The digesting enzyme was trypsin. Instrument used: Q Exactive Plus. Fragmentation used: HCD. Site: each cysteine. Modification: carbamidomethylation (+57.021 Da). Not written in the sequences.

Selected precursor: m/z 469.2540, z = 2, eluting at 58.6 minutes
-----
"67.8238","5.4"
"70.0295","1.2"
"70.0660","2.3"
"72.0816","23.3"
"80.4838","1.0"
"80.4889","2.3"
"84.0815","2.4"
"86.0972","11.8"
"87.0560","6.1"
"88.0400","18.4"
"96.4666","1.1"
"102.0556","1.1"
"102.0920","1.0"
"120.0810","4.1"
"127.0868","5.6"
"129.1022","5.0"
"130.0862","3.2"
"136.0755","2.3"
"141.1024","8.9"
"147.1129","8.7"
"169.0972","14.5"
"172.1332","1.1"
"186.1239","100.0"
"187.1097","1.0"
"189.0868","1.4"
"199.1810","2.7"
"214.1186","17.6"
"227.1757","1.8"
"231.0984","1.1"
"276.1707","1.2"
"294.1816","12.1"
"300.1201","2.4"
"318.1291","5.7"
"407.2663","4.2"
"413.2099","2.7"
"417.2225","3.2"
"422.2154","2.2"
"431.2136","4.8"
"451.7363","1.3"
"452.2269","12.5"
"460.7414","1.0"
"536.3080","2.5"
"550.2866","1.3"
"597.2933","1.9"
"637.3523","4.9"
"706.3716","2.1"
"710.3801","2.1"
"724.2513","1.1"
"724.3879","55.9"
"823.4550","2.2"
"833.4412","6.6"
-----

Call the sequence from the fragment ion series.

Precursor neutral mass is 936.493 Da (m/z 469.2540, charge state 2+).

Beginning at water plus a proton (19.018), read the y ions from the C-terminus:
y1 147.1129: +128.0951 = K
y2 294.1816: +147.0687 = F
y3 407.2663: +113.0847 = L/I
y4 536.3080: +129.0417 = E
y5 637.3523: +101.0443 = T
y6 724.3879: +87.0356 = S
y7 823.4550: +99.0671 = V
From the last y ion to the intact peptide (MH+): 114.05 = N

Peptide match NVSTELFK; calc. mass 936.492 Da. The steps do not tell L from I, so the letters chosen there are not shown by the ladders.

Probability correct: 99%
Fragment assignments: 72.0816 imm. V; 84.0815 imm. K-NH3; 86.0972 imm. L/I; 87.0560 a1; 102.0556 imm. E; 120.0810 imm. F; 129.1022 y1-H2O; 130.0862 y1-NH3; 147.1129 y1; 169.0972 internal VS-H2O; 186.1239 a2; 187.1097 internal VS; 189.0868 internal ST; 214.1186 b2; 231.0984 internal TE; 276.1707 y2-H2O; 294.1816 y2; 300.1201 internal STE-H2O; 318.1291 internal STE; 407.2663 y3; 431.2136 internal STEL; 460.7414 parent-NH3++; 536.3080 y4; 637.3523 y5; 706.3716 y6-H2O; 724.3879 y6; 823.4550 y7